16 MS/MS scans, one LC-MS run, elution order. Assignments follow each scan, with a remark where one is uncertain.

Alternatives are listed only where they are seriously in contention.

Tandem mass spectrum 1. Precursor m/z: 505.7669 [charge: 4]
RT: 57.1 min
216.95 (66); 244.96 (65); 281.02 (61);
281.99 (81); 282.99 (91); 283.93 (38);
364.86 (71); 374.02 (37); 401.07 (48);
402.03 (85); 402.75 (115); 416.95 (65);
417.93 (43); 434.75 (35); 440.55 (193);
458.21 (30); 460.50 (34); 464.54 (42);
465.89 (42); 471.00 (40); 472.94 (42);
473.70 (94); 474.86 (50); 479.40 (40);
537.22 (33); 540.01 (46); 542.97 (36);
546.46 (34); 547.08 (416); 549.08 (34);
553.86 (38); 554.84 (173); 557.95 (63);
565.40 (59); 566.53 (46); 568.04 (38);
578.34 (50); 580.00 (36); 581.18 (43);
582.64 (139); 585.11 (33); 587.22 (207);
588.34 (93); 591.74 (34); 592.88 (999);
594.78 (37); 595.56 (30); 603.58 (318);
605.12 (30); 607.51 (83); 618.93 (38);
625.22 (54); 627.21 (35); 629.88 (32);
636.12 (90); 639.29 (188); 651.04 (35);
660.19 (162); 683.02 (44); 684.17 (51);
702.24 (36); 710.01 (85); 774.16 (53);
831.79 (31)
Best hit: DENDEVLLSGFGRKGKAKG (99%)
Error: -0.0 ppm; Explained intensity: 50%; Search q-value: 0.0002; Protein's organism: Schizosaccharomyces pombe
Annotated peaks:
592.88	y17+++
547.08	y11++
603.58	y12++
440.55	y13+++
639.29	b12++
554.84	y16+++
660.19	y13++
582.64	b16+++
402.75	y12+++
244.96	b2
702.24	b6

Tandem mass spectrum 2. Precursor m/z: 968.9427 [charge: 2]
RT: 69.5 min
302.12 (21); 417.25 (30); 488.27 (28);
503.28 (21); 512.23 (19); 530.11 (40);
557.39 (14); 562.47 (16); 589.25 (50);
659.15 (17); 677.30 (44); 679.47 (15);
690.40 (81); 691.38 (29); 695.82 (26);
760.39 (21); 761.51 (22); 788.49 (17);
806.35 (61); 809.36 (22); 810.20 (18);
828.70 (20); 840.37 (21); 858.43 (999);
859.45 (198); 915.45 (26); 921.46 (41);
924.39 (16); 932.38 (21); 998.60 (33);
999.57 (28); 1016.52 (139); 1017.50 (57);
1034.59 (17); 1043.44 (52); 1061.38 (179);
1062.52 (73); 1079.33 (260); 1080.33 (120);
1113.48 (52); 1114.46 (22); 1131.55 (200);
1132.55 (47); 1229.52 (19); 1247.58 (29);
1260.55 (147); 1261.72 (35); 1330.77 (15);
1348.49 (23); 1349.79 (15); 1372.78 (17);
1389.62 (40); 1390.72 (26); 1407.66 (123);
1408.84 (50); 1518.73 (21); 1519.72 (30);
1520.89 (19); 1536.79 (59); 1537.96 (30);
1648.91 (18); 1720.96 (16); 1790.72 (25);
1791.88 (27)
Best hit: DDAVEFEDGTPATTAQAAK (99%)
Error: +0.6 ppm; Explained intensity: 88%; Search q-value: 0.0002; Protein's organism: Schizosaccharomyces pombe
Annotated peaks:
858.43	y9
1079.33	b10
1131.55	y12
859.45	y9 isotope
1061.38	b10-H2O
1260.55	y13
1016.52	y11
1407.66	y14
1080.33	b10 isotope
690.40	y7
1062.52	b10-H2O isotope
806.35	b7
1536.79	y15
1017.50	y11 isotope
1113.48	y12-H2O
589.25	y6
1408.84	y14 isotope
1132.55	y12 isotope
677.30	b6
921.46	b8
530.11	b5
1389.62	y14-H2O
1261.72	y13 isotope
998.60	y11-H2O
1519.72	y15-NH3
1537.96	y15 isotope
417.25	y4
1247.58	b12
691.38	y7 isotope
488.27	y5
1791.88	b18 isotope
1790.72	b18
1348.49	b13
809.36	y16-H2O++
761.51	y8
302.12	b3
1518.73	y15-H2O
840.37	y9-H2O
512.23	b5-H2O
1229.52	b12-H2O
1520.89	y15-NH3 isotope

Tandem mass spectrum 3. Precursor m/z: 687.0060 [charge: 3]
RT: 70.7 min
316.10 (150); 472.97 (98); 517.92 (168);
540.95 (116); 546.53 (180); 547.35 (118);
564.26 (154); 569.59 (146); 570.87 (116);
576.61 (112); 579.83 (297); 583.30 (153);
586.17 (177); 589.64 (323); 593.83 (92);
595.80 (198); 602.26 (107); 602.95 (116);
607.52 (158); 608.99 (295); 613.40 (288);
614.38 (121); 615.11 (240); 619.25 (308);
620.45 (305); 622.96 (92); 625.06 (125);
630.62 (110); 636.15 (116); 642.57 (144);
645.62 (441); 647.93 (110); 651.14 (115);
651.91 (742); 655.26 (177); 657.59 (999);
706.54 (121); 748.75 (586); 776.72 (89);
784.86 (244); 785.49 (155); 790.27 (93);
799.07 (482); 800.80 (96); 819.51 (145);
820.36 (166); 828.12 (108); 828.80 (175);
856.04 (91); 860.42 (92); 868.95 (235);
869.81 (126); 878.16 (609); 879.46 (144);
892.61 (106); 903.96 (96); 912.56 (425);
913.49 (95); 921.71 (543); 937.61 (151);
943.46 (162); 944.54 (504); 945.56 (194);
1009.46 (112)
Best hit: DAPGHRDFIKNMITGTSQA (90%)
Error: +0.4 ppm; Explained intensity: 29%; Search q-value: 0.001
Annotated peaks:
657.59	b18+++
878.16	b16++
748.75	b13++
921.71	b17++
799.07	b14++
912.56	b17-H2O++
564.26	y6
569.59	b10++
1009.46	b9

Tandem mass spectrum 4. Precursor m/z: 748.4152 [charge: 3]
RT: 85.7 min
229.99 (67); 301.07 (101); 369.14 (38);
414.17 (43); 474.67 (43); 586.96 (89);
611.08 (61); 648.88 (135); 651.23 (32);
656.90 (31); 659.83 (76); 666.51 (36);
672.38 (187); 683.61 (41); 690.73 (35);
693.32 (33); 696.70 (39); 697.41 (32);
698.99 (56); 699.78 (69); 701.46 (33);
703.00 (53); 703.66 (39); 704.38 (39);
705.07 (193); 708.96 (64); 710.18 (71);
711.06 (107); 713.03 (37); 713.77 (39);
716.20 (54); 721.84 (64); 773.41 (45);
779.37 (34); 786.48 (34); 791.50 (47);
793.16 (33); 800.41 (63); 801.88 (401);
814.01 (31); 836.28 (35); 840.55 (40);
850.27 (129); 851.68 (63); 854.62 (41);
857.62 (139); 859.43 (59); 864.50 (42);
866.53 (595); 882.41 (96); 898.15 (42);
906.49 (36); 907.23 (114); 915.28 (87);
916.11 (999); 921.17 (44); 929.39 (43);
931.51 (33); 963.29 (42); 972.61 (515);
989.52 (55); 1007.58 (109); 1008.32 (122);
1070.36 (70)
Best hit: DNALVEHFIQEFKRKQKI (99%)
Error: +0.7 ppm; Explained intensity: 24%; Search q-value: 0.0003; Protein's organism: Schizosaccharomyces pombe
Annotated peaks:
801.88	y12++
705.07	b17+++
672.38	y5
648.88	b11++
1007.58	y16++
301.07	b3
915.28	y14++
229.99	b2
800.41	y6
414.17	b4
864.50	b14++
786.48	b13++
779.37	b7

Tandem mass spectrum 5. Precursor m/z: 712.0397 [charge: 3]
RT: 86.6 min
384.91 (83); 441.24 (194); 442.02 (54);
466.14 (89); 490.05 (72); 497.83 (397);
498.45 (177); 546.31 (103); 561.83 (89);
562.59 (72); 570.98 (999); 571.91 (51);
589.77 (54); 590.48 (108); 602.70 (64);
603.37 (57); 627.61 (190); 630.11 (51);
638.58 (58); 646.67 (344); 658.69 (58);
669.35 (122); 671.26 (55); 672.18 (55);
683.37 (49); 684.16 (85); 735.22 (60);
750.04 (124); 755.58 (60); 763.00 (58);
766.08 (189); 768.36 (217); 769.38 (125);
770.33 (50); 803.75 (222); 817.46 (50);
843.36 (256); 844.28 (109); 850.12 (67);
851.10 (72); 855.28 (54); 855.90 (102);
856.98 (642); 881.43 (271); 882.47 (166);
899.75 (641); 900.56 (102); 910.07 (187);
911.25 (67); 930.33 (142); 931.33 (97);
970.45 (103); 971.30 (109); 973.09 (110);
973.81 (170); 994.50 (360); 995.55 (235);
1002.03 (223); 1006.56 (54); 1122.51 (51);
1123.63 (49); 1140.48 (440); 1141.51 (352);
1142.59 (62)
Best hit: DTRPAQVILPLSPNHGTFGN (90%)
Error: +0.3 ppm; Explained intensity: 59%; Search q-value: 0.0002; Protein's organism: Schizosaccharomyces pombe
Annotated peaks:
570.98	y11++
899.75	b17++
1140.48	y11
497.83	b9++
994.50	b9
1141.51	y11 isotope
646.67	b12++
881.43	b8 or y17++
843.36	y8
995.55	b9 isotope
768.36	b7
441.24	b8++
627.61	y12++
930.33	y9
769.38	b7 isotope
669.35	b6
973.09	b18++
844.28	y8 isotope
546.31	b10++
931.33	y9 isotope
561.83	y11-H2O++
684.16	y13++
384.91	b7++
1122.51	y11-H2O

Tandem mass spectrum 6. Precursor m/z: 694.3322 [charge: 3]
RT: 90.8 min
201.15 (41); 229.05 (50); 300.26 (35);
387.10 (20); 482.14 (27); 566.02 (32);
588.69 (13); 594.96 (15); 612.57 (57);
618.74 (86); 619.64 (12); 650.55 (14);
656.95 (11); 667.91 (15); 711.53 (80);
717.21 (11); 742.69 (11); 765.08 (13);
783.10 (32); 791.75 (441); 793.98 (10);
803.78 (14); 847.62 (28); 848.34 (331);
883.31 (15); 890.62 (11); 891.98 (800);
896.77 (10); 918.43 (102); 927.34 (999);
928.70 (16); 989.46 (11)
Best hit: DLASLC[+57.0215]SEAAMQQIREKM (90%)
Error: -0.2 ppm; Explained intensity: 65%; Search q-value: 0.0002; Protein's organism: Schizosaccharomyces pombe
Annotated peaks:
927.34	y16++
791.75	y13++
848.34	y14++
918.43	y16-NH3++ or y16-H2O++
618.74	y16+++
711.53	y12++
229.05	b2
201.15	a2
300.26	b3
482.14	b5-H2O

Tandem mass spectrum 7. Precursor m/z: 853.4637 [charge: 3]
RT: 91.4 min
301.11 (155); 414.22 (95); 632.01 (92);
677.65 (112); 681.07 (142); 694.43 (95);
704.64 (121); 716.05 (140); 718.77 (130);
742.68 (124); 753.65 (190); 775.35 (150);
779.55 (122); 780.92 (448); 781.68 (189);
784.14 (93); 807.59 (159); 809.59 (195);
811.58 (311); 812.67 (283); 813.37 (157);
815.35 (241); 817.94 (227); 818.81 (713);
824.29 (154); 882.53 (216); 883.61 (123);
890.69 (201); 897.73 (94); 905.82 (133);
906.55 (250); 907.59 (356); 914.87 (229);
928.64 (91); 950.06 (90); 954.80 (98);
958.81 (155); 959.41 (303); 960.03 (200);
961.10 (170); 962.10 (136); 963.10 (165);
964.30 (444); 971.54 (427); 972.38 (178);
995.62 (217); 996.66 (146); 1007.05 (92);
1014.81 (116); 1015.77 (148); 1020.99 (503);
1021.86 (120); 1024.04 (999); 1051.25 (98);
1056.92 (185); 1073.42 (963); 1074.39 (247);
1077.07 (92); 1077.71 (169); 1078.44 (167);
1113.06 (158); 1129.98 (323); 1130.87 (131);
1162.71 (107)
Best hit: DNALVEHFIQEFKRKQKIDIS (90%)
Error: +1.6 ppm; Explained intensity: 38%; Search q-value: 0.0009; Protein's organism: Schizosaccharomyces pombe
Annotated peaks:
1024.04	y16++
1073.42	y17++
818.81	b20+++
780.92	b19+++
1129.98	y18++
959.41	y15++
815.35	y20+++
890.69	y14++
753.65	y18+++
1056.92	b17++
1113.06	b18++
301.11	b3
779.55	b7
414.22	b4
632.01	y10++
928.64	b15++

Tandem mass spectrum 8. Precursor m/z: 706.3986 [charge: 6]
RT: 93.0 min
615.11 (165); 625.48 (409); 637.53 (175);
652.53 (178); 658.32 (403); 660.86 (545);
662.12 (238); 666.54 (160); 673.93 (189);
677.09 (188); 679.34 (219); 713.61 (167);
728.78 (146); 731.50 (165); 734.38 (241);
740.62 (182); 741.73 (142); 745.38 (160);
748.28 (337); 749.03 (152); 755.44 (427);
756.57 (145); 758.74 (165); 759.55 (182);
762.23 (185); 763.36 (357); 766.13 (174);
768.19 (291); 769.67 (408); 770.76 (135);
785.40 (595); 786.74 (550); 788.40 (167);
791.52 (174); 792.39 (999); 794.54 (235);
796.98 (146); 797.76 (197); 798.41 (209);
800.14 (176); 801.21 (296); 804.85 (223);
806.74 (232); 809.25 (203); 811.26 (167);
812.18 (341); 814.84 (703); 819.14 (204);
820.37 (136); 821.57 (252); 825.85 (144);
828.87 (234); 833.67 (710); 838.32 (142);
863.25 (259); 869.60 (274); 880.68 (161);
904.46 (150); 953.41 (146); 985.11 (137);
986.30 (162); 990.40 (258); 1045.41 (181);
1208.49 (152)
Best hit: DTAERVLPYYKSTIVPHILKGEKVLIAAHGNSLRALIM[+15.9949] (90%)
Error: -0.7 ppm; Explained intensity: 12%; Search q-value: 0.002; Protein's organism: Schizosaccharomyces pombe
Annotated peaks:
785.40	b7
755.44	y21+++
763.36	b13++
990.40	y9
1045.41	b9
1208.49	b10

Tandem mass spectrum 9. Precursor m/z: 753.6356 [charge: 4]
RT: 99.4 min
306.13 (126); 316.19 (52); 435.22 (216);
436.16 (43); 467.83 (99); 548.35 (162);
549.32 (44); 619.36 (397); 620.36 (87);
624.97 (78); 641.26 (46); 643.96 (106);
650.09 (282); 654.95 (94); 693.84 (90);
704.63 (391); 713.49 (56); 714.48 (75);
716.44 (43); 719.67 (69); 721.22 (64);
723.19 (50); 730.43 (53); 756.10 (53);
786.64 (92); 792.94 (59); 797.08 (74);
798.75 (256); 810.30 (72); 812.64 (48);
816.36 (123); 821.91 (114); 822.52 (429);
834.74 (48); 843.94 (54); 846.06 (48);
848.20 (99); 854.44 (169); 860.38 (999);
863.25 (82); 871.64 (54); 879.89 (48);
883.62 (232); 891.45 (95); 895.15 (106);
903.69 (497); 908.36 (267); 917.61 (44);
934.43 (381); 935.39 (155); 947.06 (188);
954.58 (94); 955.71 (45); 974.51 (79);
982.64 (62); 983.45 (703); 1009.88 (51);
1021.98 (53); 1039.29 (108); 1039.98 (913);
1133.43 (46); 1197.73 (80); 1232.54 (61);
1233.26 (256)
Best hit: DLTTETGIHRAIVPSGASTGIWEALEMR (90%)
Error: -1.6 ppm; Explained intensity: 61%; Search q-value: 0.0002; Protein's organism: Schizosaccharomyces pombe
Annotated peaks:
860.38	b17++
1039.98	b21++
983.45	b20++
903.69	b18++
822.52	b24+++
619.36	y5
704.63	b13++
934.43	y7
798.75	b23+++
435.22	y3
548.35	y4
935.39	y7 isotope
306.13	y2
895.15	b18-H2O++ or y25+++
467.83	y7++
654.95	b12++
954.58	b19++
620.36	y5 isotope
730.43	y6-H2O
549.32	y4 isotope
436.16	y3 isotope

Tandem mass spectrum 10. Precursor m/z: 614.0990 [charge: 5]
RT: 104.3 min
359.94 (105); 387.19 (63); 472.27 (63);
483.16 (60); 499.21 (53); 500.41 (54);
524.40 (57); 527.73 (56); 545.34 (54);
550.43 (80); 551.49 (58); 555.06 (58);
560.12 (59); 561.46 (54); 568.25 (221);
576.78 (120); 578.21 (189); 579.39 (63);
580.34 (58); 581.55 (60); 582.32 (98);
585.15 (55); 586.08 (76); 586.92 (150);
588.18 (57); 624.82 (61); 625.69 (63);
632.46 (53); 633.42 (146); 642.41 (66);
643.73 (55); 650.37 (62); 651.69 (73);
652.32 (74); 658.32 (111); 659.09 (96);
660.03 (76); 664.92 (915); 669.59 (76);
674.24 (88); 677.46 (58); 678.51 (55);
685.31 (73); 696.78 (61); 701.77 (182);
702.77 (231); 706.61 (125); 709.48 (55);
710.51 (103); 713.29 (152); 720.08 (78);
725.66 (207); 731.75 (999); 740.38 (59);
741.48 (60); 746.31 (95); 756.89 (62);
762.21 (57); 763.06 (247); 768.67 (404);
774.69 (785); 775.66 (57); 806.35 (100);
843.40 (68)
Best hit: DLEM[+15.9949]QIESLTEELAYLKKNHEEEMK (75%); or DLEMQIESLTEELAYLKKNHEEEM[+15.9949]K (15%)
Protein's organism: Homo sapiens
Annotated peaks (first sequence):
731.75	y18+++
664.92	y16+++
774.69	b13++ or y19+++
586.92	y9++
633.42	b5
746.31	b6

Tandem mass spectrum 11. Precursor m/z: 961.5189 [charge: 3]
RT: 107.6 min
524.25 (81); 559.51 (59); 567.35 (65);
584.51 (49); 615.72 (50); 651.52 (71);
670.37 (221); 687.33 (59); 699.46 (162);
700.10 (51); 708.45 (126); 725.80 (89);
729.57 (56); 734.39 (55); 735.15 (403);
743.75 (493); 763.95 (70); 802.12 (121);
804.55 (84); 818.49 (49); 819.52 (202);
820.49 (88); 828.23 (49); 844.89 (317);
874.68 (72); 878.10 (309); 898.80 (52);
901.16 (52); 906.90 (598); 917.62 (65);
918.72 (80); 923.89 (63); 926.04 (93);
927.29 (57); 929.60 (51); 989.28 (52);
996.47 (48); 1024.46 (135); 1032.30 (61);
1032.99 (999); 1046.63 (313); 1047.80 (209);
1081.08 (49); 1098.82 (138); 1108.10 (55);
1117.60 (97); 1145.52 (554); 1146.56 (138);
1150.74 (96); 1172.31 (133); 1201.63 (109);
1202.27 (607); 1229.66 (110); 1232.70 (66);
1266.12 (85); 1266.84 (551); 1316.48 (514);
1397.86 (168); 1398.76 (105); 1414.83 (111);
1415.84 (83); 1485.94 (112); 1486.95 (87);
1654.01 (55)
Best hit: DNKLIGNFQLTGIAPAPKGQPQIEVSF (90%)
Error: +0.4 ppm; Explained intensity: 47%; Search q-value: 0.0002; Protein's organism: Schizosaccharomyces pombe
Annotated peaks:
1032.99	b20++
906.90	b26+++
1145.52	b22++
743.75	b14++
735.15	y14++
844.89	b24+++
819.52	y7
1397.86	y13
1485.94	b14
1414.83	b13
1229.66	y11
1201.63	b23++
1398.76	y13 isotope
820.49	y7 isotope
1486.95	b14 isotope
1266.12	b24++
1415.84	b13 isotope
927.29	y18++
1654.01	b16
929.60	y8-H2O
818.49	b16-H2O++
584.51	b5
1081.08	b21++

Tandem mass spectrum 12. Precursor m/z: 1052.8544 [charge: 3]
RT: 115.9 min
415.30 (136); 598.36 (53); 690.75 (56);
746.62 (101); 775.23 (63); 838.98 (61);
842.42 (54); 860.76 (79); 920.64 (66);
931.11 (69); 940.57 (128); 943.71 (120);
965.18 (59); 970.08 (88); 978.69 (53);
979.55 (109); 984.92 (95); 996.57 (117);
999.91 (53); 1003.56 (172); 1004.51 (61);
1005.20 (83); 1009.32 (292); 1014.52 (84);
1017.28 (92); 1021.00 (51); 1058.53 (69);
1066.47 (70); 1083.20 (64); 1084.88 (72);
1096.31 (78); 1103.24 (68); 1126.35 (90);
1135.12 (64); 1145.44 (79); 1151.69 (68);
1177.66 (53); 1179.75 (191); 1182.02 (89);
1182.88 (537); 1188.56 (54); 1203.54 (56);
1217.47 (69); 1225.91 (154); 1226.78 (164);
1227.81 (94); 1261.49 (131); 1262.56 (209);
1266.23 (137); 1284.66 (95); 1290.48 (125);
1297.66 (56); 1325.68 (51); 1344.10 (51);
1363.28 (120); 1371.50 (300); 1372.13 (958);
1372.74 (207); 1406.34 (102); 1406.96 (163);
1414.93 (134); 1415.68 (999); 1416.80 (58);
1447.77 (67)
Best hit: DPPM[+15.9949]GC[+57.0215]ASFTAQVIILNHPGQISAGYSPVL (90%)
Error: -0.2 ppm; Explained intensity: 35%; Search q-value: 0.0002
Annotated peaks:
1372.13	b26++
1182.88	b22++
1262.56	b12-NH3
1003.56	y19++
1225.91	b23++
415.30	y4
1261.49	b12-H2O or b24++
1290.48	b25++
979.55	b9
1406.34	b27-H2O++
746.62	b14++
984.92	b18++
1126.35	b21++
1188.56	y12
1325.68	y13

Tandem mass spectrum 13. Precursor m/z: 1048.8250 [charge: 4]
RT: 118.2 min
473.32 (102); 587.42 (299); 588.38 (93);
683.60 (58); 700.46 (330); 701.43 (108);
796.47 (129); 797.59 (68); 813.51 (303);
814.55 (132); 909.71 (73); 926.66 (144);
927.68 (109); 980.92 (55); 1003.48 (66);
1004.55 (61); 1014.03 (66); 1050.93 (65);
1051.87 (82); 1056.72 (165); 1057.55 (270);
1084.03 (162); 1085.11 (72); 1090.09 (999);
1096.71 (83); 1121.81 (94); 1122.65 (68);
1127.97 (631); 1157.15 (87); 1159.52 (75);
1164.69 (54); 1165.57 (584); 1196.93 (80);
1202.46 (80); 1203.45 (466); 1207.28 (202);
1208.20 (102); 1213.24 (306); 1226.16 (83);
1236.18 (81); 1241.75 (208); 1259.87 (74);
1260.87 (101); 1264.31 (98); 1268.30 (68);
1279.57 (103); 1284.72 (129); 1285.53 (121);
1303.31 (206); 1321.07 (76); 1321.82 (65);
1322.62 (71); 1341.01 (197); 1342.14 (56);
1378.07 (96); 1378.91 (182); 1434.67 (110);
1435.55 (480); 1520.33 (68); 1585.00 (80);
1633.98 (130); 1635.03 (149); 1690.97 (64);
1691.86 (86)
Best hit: DLLGSAGYSPAYGARPLNRVIQNQVLNPMAVLILNGQLR (90%)
Error: -0.7 ppm; Explained intensity: 31%; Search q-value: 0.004; Protein's organism: Schizosaccharomyces pombe
Annotated peaks:
1435.55	y25++
700.46	y6
813.51	y7
587.42	y5
1056.72	b30+++
926.66	y8
814.55	y7 isotope
1633.98	b31++ or y15-NH3
1284.72	y36+++
796.47	y7-NH3
1434.67	b27++
927.68	y8 isotope
701.43	y6 isotope
473.32	y4
1378.07	b26++
588.38	y5 isotope
1096.71	y10
1321.07	b25++
909.71	y8-NH3
797.59	y7-NH3 isotope

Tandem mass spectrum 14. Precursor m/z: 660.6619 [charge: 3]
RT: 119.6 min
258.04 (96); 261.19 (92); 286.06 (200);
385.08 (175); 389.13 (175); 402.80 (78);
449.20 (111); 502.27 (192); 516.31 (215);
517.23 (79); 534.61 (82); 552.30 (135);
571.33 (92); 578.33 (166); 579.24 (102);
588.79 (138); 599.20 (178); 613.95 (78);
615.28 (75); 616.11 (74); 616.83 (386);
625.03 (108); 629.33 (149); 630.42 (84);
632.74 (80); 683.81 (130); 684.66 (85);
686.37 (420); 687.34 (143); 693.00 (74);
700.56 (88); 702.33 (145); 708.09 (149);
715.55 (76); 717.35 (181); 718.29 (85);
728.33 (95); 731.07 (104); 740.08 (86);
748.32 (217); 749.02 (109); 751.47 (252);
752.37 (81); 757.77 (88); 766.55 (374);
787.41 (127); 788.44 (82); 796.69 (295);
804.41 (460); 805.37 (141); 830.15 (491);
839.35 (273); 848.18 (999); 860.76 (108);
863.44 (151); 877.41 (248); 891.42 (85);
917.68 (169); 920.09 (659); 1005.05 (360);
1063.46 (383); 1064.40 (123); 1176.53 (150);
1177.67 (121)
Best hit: DGLYEGLEWLSTNLKNQ (99%)
Error: +0.1 ppm; Explained intensity: 55%; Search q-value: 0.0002; Protein's organism: Schizosaccharomyces pombe
Annotated peaks:
848.18	y14++
804.41	y7
616.83	y10++
1063.46	b9
766.55	y13++
796.69	b14++
877.41	b8
748.32	b7
286.06	b3
502.27	y4
717.35	y6
389.13	y3
917.68	b16++
578.33	b5
1176.53	b10
702.33	y12++
805.37	y7 isotope
588.79	b10++
552.30	y9++
787.41	y7-NH3 or b14-H2O++
1064.40	b9 isotope
1177.67	b10 isotope
449.20	b4
860.76	b15++
731.07	b13-H2O++
258.04	a3
261.19	y2
740.08	b13++
718.29	y6 isotope
632.74	b11++
402.80	y7++
693.00	y12-H2O++

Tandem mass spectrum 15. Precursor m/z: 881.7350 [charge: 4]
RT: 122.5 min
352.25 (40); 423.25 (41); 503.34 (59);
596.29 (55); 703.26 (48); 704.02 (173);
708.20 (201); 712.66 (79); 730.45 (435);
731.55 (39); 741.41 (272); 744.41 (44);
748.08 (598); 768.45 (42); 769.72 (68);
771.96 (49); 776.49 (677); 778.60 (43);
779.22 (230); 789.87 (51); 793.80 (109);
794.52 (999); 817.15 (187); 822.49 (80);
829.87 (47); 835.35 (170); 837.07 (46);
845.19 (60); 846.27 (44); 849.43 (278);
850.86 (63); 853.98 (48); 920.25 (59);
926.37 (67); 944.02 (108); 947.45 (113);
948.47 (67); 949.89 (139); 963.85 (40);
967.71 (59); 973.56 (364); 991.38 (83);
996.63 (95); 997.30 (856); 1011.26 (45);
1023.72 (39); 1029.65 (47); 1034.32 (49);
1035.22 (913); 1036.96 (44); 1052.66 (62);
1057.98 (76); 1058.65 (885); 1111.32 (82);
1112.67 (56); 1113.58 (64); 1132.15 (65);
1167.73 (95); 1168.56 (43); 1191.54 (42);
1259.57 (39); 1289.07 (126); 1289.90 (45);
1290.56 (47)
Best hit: DSQRQATKDAGLIAGLNVLRIINEPTAAAIAYGL (90%)
Error: -1.4 ppm; Explained intensity: 43%; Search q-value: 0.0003
Annotated peaks:
1035.22	y20++
1058.65	b31+++ or y11-H2O
997.30	b29+++
973.56	b28+++
741.41	b21+++
779.22	b22+++
817.15	b23+++
949.89	y18++ or b27+++
1289.07	b24++
947.45	y10
1167.73	b22++
1111.32	b21++
948.47	y10 isotope
423.25	y4
352.25	y3

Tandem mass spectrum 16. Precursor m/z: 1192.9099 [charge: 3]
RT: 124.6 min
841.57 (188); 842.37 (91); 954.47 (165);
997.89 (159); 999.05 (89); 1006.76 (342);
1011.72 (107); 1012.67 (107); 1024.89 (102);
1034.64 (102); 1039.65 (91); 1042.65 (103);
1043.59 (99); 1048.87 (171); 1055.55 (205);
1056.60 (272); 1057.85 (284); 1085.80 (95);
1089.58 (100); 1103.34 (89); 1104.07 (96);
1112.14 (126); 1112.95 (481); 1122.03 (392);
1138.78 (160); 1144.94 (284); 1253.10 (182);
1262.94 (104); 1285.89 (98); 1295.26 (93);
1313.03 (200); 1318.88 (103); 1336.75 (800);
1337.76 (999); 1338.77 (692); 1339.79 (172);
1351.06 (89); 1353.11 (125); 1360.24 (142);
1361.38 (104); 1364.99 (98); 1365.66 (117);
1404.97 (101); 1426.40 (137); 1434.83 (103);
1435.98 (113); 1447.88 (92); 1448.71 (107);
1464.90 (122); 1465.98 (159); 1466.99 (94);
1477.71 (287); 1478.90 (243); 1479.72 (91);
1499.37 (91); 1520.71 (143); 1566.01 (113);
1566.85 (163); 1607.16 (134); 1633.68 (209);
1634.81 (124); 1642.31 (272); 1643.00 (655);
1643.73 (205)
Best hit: DSTSFSFTHPSGLLSATQFTQPALTLMEKSAFE (90%)
Error: -1.4 ppm; Explained intensity: 17%; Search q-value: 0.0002; Protein's organism: Schizosaccharomyces pombe
Annotated peaks:
1336.75	y12
1006.76	b19++
1477.71	b14
1478.90	b14 isotope
1055.55	y9
954.47	y8
1464.90	y13

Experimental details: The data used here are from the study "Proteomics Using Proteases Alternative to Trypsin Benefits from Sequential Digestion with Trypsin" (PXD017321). The sample derives from Schizosaccharomyces pombe OY26. The sample: strain: oy26; material: whole cell lysate; extract: in-gel digest with AspN. Enzyme: Asp-N. The instrument in this experiment was LTQ Orbitrap Elite; ions were fragmented by CID. Fragments were measured at unit resolution, so match them within 0.5 m/z.